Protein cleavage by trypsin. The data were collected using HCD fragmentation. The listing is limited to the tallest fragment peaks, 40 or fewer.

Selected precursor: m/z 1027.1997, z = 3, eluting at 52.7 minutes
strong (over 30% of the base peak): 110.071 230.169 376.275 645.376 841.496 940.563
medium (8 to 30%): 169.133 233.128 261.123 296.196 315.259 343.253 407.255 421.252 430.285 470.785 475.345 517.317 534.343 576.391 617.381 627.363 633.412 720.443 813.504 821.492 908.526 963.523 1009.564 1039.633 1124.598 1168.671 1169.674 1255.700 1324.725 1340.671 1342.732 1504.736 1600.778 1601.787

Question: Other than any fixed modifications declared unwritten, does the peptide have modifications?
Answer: Yes, this peptide carries a TMT 6/10/11-plex tag on the N-terminus and a TMT 6/10/11-plex tag on K25.

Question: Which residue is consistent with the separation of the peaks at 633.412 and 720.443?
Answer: A difference of 87.031 is observed; it matches serine (S), residue mass 87.032.

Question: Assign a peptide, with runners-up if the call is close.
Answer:
1. [+229.1629]-LSSQPVVVESSHPYTDDTSTSGTVK[+229.1629] | almost certain

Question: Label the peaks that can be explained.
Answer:
immonium H	110.071
whole tag	230.169
int PY-CO	233.128
int PY	261.123
int PVV	296.196
a1	315.259
b1	343.253
y1	376.275
b2	430.285
y2	475.345
b3	517.317
y3	576.391
a4	617.381
b4-H2O	627.363
y4	633.412
b4	645.376
y5	720.443
a6	813.504
y6	821.492
b6	841.496
y7	908.526
b7	940.563
y8	1009.564
b8	1039.633
y9	1124.598
b9	1168.671
b9 M+1	1169.674
b10	1255.700
b11-H2O	1324.725
y11	1340.671
b11	1342.732
y13	1600.778
y13 M+1	1601.787

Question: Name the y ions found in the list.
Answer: y1, y2, y3, y4, y5, y6, y7, y8, y9, y11 and y13.